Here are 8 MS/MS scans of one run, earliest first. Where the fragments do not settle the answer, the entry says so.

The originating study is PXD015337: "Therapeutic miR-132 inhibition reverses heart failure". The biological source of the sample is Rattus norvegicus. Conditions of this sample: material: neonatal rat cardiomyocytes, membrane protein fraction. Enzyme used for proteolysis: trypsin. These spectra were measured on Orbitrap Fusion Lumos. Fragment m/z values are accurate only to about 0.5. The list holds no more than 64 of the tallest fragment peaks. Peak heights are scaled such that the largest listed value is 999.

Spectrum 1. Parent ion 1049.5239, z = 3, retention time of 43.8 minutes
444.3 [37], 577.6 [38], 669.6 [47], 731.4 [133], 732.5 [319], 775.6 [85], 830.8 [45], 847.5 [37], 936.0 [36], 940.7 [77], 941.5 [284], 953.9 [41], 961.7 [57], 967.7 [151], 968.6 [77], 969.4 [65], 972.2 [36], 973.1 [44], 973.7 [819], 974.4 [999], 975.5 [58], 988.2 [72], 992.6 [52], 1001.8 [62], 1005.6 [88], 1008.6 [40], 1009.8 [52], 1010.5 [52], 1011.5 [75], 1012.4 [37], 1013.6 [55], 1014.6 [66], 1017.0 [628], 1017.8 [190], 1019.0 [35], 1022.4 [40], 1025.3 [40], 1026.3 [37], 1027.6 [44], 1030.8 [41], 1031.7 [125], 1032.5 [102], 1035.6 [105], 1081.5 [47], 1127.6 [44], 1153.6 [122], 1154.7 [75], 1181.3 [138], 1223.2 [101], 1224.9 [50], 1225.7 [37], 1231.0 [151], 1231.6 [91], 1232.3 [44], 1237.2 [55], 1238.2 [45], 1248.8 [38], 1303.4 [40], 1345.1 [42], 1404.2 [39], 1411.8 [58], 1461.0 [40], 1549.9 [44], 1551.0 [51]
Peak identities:
ion	m/z
b27 2+	1017.0
b12-H2O	941.5
a9	732.5
b14 or y11-H2O	1153.6
Best match: M[+15.9949]AAAAALSGAGAPPAGGGAGGGGSPPGGWAVARLEGR (prob. 55%)

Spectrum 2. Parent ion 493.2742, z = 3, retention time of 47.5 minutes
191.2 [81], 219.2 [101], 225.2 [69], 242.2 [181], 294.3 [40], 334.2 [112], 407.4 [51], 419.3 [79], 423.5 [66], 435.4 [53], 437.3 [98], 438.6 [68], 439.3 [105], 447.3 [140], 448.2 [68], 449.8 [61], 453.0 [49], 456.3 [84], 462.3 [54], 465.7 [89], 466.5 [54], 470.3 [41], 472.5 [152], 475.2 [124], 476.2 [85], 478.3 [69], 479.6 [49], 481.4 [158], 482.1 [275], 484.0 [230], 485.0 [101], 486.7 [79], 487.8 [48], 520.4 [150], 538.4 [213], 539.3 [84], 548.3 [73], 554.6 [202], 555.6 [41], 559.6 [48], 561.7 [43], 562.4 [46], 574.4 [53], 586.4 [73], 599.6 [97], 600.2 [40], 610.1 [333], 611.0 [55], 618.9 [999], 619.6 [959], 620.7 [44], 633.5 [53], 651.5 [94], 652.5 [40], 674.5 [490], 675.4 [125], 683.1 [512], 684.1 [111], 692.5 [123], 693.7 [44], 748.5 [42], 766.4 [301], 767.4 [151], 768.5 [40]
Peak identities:
ion	m/z
y2 +FK	294.3
y3 +L	407.4
y4 +L	520.4
y5 +I	633.5
y6 +D	748.5
y9 2+ +AC[+57.0215]K	554.6
y10 2+ +E	618.9
y11 2+ +Q	683.1
b2 +LQ	242.2
Best match: LQEAC[+57.0215]KDILLFK (prob. 95%)
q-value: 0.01

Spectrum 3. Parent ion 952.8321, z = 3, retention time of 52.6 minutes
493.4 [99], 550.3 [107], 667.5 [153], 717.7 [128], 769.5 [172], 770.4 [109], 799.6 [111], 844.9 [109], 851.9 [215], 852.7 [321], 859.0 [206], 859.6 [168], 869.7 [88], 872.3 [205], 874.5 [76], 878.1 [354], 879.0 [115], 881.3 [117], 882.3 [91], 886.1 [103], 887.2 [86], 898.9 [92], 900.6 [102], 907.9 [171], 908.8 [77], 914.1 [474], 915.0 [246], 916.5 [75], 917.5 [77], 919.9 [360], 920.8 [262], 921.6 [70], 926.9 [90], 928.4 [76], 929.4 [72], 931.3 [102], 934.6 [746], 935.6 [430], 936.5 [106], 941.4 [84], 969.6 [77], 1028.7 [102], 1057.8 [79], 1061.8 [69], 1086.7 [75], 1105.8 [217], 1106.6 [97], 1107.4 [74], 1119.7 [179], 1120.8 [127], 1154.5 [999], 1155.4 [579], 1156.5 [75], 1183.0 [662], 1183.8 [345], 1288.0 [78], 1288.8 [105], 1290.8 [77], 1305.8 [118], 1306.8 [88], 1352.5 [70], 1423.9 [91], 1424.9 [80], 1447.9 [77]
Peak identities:
ion	m/z
y7	667.5
y10 +PGL	934.6
y13 +GGA	1119.7
y15 +GE	1305.8
y16 2+ +K	717.7
y19 2+ +PGD	851.9
y23 2+	1028.7
y25 2+ +PG	1105.8
y27 2+ +GP	1183.0
y29 2+ +PI	1288.0
y29 3+	859.0
y30 3+ +G	878.1
b6	493.4
b7 +G	550.3
b12	969.6
b17	1423.9
b20 2+ +KGE	869.7
b22 2+ +GG	926.9
y15-NH3	1288.8
b16-H2O	1290.8
b26-H2O 2+	1086.7
y26 2+ or b14	1154.5
y10 iso1	935.6
y13 iso1	1120.8
y15 iso1	1306.8
b17 iso1	1424.9
Best match: GPAGPIGPPGPAGQPGDKGEGGAPGLPGIAGPR (prob. 90%)
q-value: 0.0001
Protein: Collagen alpha-1(III) chain (Col3a1, P13941)
Location: 761-793
Species: Rattus norvegicus

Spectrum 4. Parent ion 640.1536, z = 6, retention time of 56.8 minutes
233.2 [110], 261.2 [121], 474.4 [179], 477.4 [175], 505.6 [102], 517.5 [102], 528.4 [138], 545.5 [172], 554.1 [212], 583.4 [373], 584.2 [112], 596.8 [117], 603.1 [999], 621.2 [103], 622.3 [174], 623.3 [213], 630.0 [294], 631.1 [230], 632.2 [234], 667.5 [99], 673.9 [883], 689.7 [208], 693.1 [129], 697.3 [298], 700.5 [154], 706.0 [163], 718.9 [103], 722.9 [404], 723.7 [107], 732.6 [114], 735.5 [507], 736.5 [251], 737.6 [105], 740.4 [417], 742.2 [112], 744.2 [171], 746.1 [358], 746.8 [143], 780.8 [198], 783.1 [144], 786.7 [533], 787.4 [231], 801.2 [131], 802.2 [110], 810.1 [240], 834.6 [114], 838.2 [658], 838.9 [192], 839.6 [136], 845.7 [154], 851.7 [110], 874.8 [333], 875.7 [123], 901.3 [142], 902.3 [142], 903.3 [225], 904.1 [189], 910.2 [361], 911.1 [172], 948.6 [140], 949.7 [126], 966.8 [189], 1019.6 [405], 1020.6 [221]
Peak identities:
ion	m/z
y6	786.7
y18 3+	740.4
b13 2+	746.1
b14 2+ +Q	810.1
b15 2+ +E	874.8
b16 2+ +A	910.2
b17 2+ +L	966.8
Best match: NNIDKLEGDHQLIQEALVFDNKHTNYTMEHIR (prob. 90%)
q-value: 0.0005
Protein: Actinin alpha 2 (Actn2, A0A8I6ARF4)
Location: 764-795
Species: Rattus norvegicus

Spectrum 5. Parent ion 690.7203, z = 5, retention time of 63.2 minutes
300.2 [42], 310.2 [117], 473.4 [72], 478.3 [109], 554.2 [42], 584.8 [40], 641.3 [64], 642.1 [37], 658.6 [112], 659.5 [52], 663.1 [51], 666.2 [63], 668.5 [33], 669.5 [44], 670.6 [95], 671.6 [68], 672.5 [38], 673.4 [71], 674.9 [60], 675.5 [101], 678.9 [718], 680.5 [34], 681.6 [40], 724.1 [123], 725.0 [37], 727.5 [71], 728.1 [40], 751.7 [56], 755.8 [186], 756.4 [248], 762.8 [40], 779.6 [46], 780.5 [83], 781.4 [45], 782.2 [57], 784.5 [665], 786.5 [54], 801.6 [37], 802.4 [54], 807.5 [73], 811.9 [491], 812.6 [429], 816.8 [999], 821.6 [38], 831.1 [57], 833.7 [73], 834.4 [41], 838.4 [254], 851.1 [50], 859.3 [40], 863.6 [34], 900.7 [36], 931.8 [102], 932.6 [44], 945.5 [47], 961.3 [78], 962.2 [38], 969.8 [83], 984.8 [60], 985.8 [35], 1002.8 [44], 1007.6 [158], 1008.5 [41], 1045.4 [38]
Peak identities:
ion	m/z
y2 +YK	310.2
y4 +ED	554.2
y12 2+	724.1
y23 3+	931.8
y11 2+ or b6	658.6
b7-NH3 or b13-H2O 2+	756.4
y13 2+ or b20 3+	780.5
Best match: TSELNLDQFHDKTPYTIMFGPDKC[+57.0215]GEDYK (prob. 99%)
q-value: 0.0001
Protein: Calnexin (Canx, P35565)
Location: 172-200
Species: Rattus norvegicus

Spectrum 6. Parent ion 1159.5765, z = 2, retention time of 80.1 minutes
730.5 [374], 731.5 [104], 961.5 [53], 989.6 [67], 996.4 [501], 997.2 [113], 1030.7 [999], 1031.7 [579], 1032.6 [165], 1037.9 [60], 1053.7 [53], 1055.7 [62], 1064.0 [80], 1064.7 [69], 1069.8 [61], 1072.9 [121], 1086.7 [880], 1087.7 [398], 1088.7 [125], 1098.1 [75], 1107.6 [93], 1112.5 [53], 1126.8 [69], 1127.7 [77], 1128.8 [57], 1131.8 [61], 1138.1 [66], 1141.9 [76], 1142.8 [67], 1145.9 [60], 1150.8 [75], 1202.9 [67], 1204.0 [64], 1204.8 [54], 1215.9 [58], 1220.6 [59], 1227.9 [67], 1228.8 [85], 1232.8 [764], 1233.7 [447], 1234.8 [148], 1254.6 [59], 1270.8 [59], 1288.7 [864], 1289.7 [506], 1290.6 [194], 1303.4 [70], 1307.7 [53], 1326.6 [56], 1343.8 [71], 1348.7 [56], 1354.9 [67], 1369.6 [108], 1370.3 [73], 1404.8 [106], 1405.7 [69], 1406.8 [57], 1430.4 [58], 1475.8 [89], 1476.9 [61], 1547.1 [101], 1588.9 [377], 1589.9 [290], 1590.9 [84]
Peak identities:
ion	m/z
y9	1030.7
y11 +SD	1232.8
y13 +GD	1404.8
y14 +A	1475.8
y15 +L	1588.9
y18 2+ +RMD	996.4
y19 2+ +D	1053.7
b6	730.5
b10	1086.7
b12 +SD	1288.7
b20 2+	1072.9
y10-H2O	1127.7
b12-H2O	1270.8
p-H2O 2+	1150.8
b6 iso1	731.5
y9 iso1	1031.7
b10 iso1	1087.7
y10-H2O iso1	1128.8
y11 iso1	1233.7
b12 iso1	1289.7
y13 iso1	1405.7
y14 iso1	1476.9
y15 iso1	1589.9
Best match: IVDRMDLAGDSDGWVSLAELR (prob. 90%)
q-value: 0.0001

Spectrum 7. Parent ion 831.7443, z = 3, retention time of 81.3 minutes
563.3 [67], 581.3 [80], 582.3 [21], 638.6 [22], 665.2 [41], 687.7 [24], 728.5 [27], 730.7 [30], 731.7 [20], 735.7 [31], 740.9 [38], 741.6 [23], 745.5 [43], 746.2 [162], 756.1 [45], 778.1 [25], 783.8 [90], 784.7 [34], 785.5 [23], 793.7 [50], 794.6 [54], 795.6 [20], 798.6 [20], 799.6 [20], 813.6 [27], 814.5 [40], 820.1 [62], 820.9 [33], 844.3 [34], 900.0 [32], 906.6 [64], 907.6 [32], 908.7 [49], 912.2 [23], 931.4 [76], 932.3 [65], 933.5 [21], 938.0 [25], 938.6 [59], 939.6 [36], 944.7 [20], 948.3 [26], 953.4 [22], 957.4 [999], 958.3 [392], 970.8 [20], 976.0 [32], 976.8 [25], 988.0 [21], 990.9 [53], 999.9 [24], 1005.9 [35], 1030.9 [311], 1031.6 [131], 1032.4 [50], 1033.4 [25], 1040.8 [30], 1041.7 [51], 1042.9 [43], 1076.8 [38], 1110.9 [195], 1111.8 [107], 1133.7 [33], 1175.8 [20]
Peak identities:
ion	m/z
y8	906.6
y17 2+	957.4
y18 2+ +F	1030.9
y19 2+ +C[+57.0215]	1110.9
y20 3+ +E	783.8
b5	581.3
b5 iso1	582.3
y8 iso1	907.6
Best match: GSEC[+57.0215]FPETGSLWHVPLTFITSK (prob. 90%)
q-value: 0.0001
Protein: Endoplasmic reticulum aminopeptidase 1 (Erap1, Q9JJ22)
Location: 541-562
Species: Rattus norvegicus

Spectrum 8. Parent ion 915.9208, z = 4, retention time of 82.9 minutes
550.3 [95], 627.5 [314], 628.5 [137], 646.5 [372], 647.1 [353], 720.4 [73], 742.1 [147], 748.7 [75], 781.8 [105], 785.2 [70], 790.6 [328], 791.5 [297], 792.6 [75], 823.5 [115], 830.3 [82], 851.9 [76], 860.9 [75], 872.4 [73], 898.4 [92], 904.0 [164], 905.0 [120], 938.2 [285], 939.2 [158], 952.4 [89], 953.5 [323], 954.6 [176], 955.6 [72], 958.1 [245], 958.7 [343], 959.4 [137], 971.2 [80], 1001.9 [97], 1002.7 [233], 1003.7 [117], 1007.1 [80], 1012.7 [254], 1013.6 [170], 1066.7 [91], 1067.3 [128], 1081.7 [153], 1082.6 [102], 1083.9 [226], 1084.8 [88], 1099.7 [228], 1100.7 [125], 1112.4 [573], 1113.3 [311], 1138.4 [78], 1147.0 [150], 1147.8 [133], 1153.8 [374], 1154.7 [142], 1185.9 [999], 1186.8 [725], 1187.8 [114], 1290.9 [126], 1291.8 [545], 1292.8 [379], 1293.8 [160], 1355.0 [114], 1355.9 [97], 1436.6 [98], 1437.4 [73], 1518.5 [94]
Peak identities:
ion	m/z
y5	627.5
y6 +Y	790.6
y7 +Y	953.5
y8 +Q	1081.7
y10 +PL	1291.8
y10 2+	646.5
y12 2+ +GF	748.7
b18 2+	1001.9
b19 2+ +Y	1083.9
b20 2+ +G	1112.4
b20 3+	742.1
b21 2+ +F	1185.9
b22 3+ +P	823.5
b23 2+ +L	1290.9
b24 2+ +Q	1355.0
b25 2+ +Y	1436.6
b25 3+	958.1
b7 or y13 2+	830.3
y5 iso1	628.5
y7 iso1	954.6
y8 iso1	1082.6
y10 iso1	1292.8
Best match: DEDKDKVGNIEYFGMGGFYGFPLQYYPYYGK (prob. 90%)
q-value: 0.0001
Protein: Sodium/potassium-transporting ATPase subunit beta-1 (Atp1b1, P07340)
Location: 219-249
Species: Rattus norvegicus